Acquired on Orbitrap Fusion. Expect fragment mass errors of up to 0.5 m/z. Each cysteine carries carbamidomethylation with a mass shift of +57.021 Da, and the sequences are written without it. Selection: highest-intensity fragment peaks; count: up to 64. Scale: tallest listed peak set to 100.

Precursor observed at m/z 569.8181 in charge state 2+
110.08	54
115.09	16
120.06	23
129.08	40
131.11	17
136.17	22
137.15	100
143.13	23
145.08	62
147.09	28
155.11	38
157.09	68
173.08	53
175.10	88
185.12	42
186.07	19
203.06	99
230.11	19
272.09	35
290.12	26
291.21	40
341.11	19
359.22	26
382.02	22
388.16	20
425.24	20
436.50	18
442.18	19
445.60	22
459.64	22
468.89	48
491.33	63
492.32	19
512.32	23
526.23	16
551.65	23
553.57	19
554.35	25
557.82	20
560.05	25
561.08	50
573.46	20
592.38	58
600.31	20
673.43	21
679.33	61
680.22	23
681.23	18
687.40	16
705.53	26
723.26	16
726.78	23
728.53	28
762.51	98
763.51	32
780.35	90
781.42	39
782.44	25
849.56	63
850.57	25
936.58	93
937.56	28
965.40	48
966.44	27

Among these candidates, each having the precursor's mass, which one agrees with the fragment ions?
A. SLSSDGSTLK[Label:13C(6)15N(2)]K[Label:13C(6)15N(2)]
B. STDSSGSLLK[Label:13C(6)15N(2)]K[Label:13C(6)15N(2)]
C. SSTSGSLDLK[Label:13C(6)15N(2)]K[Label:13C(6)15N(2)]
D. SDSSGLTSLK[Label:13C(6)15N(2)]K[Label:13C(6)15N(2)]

D, peptide SDSSGLTSLK[Label:13C(6)15N(2)]K[Label:13C(6)15N(2)].

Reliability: high
Fragment ions: 137.15: y1-H2O, 155.11: y1, 175.10: a2, 185.12: b2-H2O, 203.06: b2, 272.09: b3-H2O, 290.12: b3, 291.21: y2, 382.02: y7++, 425.24: y8++, 468.89: y9++, 491.33: y4, 492.32: y4 iso1, 561.08: precursor-H2O++, 592.38: y5, 705.53: y6, 762.51: y7, 763.51: y7 iso1, 849.56: y8, 850.57: y8 iso1, 936.58: y9, 937.56: y9 iso1